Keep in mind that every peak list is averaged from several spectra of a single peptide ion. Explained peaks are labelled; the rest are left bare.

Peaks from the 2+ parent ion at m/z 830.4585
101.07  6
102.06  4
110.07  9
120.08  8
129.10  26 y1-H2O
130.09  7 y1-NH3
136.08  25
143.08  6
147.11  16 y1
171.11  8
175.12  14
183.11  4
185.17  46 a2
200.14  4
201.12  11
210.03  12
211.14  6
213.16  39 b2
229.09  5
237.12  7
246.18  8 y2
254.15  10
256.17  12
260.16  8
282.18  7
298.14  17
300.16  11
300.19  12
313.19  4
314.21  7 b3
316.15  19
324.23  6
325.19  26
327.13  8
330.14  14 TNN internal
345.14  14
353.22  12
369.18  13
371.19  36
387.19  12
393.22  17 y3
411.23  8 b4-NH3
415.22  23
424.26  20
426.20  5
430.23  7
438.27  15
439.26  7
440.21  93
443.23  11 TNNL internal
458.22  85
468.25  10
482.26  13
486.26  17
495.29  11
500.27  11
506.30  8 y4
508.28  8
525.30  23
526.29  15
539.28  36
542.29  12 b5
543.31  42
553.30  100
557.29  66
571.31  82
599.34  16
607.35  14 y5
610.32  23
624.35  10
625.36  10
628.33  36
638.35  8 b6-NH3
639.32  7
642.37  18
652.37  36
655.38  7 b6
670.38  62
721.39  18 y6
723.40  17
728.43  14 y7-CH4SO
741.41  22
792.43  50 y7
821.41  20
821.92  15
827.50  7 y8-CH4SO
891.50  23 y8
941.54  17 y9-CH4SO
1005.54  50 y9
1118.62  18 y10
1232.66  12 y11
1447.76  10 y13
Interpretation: IVTNNLNVANTLM[Oxidation]VK
Estimated confidence: confident
Theoretical neutral mass: 1658.9025 Da
Backbone bonds with an ion: 13 of 14
Source protein: Glycerol-3-phosphate regulon repressor (glpR, P0ACL0)
Species: Escherichia coli

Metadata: Sample origin: Escherichia coli. The peptide ions were fragmented by HCD.